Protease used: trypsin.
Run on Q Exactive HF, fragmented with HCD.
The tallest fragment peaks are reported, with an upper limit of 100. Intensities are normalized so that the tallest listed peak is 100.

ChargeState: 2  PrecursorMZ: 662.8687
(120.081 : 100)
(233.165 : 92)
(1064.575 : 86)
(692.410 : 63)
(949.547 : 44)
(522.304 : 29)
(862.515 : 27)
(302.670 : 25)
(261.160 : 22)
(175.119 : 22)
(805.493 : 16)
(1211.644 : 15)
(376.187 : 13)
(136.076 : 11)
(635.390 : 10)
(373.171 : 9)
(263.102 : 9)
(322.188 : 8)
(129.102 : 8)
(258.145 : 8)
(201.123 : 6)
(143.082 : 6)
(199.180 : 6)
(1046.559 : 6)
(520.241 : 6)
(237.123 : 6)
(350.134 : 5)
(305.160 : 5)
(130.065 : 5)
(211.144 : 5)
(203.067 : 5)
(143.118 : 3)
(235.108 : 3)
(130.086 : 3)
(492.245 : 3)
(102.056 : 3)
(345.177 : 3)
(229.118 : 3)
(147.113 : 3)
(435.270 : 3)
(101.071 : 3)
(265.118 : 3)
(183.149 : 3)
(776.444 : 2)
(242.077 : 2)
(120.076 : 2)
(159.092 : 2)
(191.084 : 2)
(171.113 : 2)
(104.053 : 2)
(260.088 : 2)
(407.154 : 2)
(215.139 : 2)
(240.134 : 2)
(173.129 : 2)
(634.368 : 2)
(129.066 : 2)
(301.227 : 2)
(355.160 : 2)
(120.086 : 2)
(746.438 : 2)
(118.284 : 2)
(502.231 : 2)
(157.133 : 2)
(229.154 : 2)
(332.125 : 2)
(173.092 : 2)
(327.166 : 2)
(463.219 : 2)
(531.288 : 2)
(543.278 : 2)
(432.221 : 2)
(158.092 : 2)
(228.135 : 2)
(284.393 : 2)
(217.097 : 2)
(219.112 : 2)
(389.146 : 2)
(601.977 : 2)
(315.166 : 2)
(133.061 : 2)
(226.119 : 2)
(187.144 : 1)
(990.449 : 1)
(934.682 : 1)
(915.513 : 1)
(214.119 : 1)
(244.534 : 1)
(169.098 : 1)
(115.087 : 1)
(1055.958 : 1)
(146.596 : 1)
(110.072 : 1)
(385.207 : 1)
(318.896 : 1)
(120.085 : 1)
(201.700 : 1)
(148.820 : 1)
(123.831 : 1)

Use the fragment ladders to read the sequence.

The precursor, m/z 662.8687 with charge state 2+, has neutral mass 1323.723 Da.

From the C-terminus, the y series, with water plus one proton (19.018) as its origin:
y1 175.119: +156.101 = R
y2 322.188: +147.069 = F
y3 435.270: +113.082 = L/I
y4 522.304: +87.034 = S
y5 635.390: +113.086 = L/I
y6 692.410: +57.020 = G
y7 805.493: +113.083 = L/I
y8 862.515: +57.022 = G
y9 949.547: +87.032 = S
y10 1064.575: +115.028 = D
y11 1211.644: +147.069 = F
Mass difference, last y ion to MH+: 113.09 = L/I

b ions in order from the N-terminus, measured from a proton (1.007):
b2 261.160: +260.153 = possibly F + L/I
b3 376.187: +115.027 = D
b4 463.219: +87.032 = S
b5 520.241: +57.022 = G

Assigned peptide IFDSGLGISLFR, theoretical mass 1323.719 Da. The mass differences alone cannot distinguish L from I.

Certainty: near certain, 99%
Interpreted peaks:
175.119  y1
322.188  y2
435.270  y3
522.304  y4
635.390  y5
692.410  y6
805.493  y7
862.515  y8
949.547  y9
1064.575  y10
1211.644  y11
261.160  b2
376.187  b3
463.219  b4
520.241  b5
158.092  y1-17
305.160  y2-17
1046.559  y10-18
502.231  b5-18
233.165  a2
492.245  a5
143.118  GL-28 internal
171.113  GL internal
173.129  IS-28 internal
201.123  IS internal
203.067  DS internal
228.135  GLG internal
235.108  FD-28 internal
240.134  SGL-18 internal
242.077  DSG-18 internal
258.145  SGL internal
260.088  DSG internal
263.102  FD internal
315.166  SGLG internal
332.125  FDS-18 internal
350.134  FDS internal
373.171  DSGL internal
407.154  FDSG internal
120.081  imm(F)